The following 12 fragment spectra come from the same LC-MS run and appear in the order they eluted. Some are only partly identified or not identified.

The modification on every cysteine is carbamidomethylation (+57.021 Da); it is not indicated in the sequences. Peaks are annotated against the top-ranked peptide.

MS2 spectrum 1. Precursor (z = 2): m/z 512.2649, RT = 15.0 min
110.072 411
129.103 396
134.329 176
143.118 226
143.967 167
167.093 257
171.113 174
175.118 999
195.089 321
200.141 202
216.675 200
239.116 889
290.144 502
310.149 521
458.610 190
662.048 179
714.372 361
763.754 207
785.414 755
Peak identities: 175.118 y1; 239.116 b2; 785.414 y7; 310.149 b3; 290.144 y2; 110.072 imm H; 714.372 y6; 143.118 int AV-CO; 171.113 int AV
Matches:
- THAVLPDDR (near certain, 99%)
Error: +0.7 ppm | Neutral mass: 1022.515 Da

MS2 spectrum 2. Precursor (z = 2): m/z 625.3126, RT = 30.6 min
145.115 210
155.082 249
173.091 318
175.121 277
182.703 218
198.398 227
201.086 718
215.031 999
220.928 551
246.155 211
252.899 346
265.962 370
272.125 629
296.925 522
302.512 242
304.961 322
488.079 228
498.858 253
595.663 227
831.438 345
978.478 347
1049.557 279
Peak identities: 201.086 b2; 272.125 b3; 831.438 y8; 173.091 a2; 1049.557 y10; 175.121 y1; 246.155 y2
Matches:
- AEAFDATQAVAR (very likely, 90%)
Error: +0.6 ppm | Neutral mass: 1248.611 Da

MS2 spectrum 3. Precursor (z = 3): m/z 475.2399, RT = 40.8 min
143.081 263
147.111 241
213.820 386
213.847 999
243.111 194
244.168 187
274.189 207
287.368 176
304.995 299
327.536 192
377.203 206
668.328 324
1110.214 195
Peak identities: 668.328 y5; 147.111 y1; 377.203 y3; 243.111 b2
Matches:
- NQAETLVYQTEK (very likely, 90%)
Error: -0.8 ppm | Neutral mass: 1422.698 Da

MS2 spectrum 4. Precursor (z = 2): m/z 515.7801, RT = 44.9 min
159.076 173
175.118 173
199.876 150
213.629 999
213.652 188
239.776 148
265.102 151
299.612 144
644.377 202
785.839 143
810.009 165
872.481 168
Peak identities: 644.377 y6; 175.118 y1; 159.076 b2; 872.481 y8
Matches:
- SADIDALGLR (very likely, 90%)
Error: +0.2 ppm | Neutral mass: 1029.546 Da

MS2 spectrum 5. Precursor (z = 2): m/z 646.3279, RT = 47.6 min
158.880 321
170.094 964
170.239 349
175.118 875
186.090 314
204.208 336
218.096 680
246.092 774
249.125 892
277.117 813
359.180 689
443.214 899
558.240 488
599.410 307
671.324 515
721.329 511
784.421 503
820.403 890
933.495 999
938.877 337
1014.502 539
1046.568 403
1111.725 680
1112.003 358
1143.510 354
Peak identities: 933.495 y8; 820.403 y7; 175.118 y1; 246.092 b2; 359.180 b3; 218.096 a2; 721.329 y6; 1046.568 y9
Matches:
- NMLLVSECVAR (near certain, 99%)
Error: -0.9 ppm | Neutral mass: 1290.641 Da

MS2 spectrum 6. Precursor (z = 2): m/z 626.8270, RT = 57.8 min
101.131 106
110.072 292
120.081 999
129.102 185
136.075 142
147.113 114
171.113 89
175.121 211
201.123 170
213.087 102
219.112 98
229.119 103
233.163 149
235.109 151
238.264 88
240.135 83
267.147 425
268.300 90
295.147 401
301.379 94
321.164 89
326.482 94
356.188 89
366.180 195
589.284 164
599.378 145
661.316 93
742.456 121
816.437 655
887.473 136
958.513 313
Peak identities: 120.081 imm F; 816.437 y7; 267.147 a2; 295.147 b2; 958.513 y9; 175.121 y1; 366.180 b3; 887.473 y8; 219.112 int FA; 240.135 int AAP
Matches:
- FFAAPGSWTLR (very likely, 90%)
Error: -0.5 ppm | Neutral mass: 1251.639 Da

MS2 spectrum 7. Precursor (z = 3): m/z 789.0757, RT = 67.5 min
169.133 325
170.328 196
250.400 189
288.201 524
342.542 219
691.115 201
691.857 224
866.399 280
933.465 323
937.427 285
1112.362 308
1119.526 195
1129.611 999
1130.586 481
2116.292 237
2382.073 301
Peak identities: 1129.611 y10; 288.201 y2; 933.465 y8; 937.427 b9; 866.399 b8; 1119.526 b11-H2O
Matches:
- LQTHGDDVALSVPVSGTWVDIR (toss-up, 60%)
Neutral mass: 2364.205 Da

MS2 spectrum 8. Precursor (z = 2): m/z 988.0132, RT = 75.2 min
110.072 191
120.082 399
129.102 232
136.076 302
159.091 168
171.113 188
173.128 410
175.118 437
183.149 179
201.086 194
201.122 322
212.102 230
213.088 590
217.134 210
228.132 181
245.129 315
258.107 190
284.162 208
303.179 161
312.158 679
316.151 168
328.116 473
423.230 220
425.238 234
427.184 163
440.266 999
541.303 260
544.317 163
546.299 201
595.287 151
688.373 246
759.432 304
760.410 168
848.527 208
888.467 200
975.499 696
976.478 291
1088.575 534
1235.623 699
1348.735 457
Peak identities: 440.266 y4; 1235.623 y11; 975.499 y9; 312.158 int VDP; 213.088 int DP; 1088.575 y10; 328.116 int DPD; 1348.735 y12; 175.118 y1; 173.128 a2; 120.082 imm F; 201.122 b2; 541.303 y5; 688.373 y6; 425.238 int PDVL; 423.230 y4-NH3; 888.467 y8; 201.086 int EA; 316.151 b3; 427.184 int VDPD
Matches:
- TVDPDVLFLSEAFTPPAR (near certain, 99%)
Error: +1.0 ppm | Neutral mass: 1974.012 Da

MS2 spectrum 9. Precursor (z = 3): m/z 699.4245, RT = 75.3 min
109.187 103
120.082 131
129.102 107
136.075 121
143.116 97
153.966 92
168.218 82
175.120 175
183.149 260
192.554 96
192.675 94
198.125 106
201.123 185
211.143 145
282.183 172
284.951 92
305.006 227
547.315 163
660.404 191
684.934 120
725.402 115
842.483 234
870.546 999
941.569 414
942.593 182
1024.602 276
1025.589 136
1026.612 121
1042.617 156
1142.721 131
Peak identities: 870.546 y8; 941.569 y9; 1024.602 b9-H2O; 183.149 int PL-CO; 842.483 b7; 660.404 y6; 201.123 int TV; 175.120 y1; 282.183 int IAP; 547.315 y5; 1042.617 b9; 211.143 int PL; 1025.589 b9-NH3; 120.082 imm F; 725.402 b6-H2O
Matches:
- RFPQLTVLSIAPLLASTIR (very likely, 90%)
Error: -0.0 ppm | Neutral mass: 2095.252 Da

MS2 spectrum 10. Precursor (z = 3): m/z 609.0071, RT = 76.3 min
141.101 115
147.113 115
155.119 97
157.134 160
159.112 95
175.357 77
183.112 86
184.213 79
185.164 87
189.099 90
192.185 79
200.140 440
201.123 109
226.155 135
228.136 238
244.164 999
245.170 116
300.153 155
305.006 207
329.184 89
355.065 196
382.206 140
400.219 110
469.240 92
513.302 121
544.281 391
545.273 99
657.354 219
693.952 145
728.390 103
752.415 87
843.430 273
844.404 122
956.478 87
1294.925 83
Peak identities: 244.164 y2; 200.140 a2; 544.281 y5; 843.430 y8; 228.136 b2; 657.354 y6; 382.206 b4-H2O; 226.155 y2-H2O; 513.302 b5; 147.113 y1; 400.219 b4; 728.390 y7; 469.240 y4-H2O; 329.184 b3; 752.415 b8-H2O
Matches:
- NLTAIVASVLDAIGQDPK (near certain, 99%)
Error: +0.1 ppm | Neutral mass: 1823.999 Da

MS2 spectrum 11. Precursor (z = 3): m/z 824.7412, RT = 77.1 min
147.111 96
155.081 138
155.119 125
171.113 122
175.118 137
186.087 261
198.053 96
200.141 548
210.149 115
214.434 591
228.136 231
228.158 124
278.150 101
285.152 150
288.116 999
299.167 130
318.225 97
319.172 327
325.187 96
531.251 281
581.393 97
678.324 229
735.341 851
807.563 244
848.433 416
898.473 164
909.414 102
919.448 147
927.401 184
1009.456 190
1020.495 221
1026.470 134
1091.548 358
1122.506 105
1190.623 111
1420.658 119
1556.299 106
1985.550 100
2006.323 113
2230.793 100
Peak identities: 735.341 y7; 848.433 y8; 1091.548 y11; 319.172 y3; 531.251 y5; 186.087 int GGA; 678.324 y6; 1020.495 y10; 927.401 b12; 285.152 int VAN; 919.448 y9; 175.118 y1; 1026.470 b13; 1190.623 y12; 909.414 b12-H2O
Matches:
- SGDGPGGASVAAVANAVATALGFPDSGR (very likely, 90%)
Error: -0.9 ppm | Neutral mass: 2471.202 Da

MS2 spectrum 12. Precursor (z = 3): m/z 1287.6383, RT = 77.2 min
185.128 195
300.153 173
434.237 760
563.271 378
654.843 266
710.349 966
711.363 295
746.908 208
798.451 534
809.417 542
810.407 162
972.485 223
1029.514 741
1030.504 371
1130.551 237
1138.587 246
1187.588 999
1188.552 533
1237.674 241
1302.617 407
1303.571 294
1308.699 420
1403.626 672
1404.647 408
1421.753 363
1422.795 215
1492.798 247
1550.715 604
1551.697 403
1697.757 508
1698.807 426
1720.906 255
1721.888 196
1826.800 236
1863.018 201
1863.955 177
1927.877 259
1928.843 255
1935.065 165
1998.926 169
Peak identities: 1187.588 y11; 710.349 y6; 434.237 y4; 1029.514 y9; 1403.626 y13; 1550.715 y14; 809.417 y7; 798.451 b8; 1697.757 y15; 1308.699 b14; 1302.617 y12; 563.271 y5; 1421.753 b15; 654.843 b14++; 1927.877 y17; 1720.906 b18; 1492.798 b16; 1138.587 b12; 1237.674 b13; 1130.551 y10; 1826.800 y16; 972.485 y8; 746.908 b16++; 1863.018 b20; 185.128 b2; 1998.926 y18
Matches:
- AIESAGLRPGADVALALDAAATEFFTDGTGYVFEGTTR (near certain, 99%)
Error: +0.7 ppm | Neutral mass: 3859.893 Da

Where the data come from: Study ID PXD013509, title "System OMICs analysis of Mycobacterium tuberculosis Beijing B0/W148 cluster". Species sampled: Mycobacterium tuberculosis. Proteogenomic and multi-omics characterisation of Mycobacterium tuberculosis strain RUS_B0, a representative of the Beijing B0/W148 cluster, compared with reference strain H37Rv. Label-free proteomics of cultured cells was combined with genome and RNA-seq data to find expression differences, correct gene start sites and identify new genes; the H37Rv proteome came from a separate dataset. Experimental condition: material: cells; medium: Middlebrook 7H9 with OADC; extract: whole-cell lysate, in-gel trypsin digest. Cleaved with trypsin. Mass spectrometer: Q Exactive.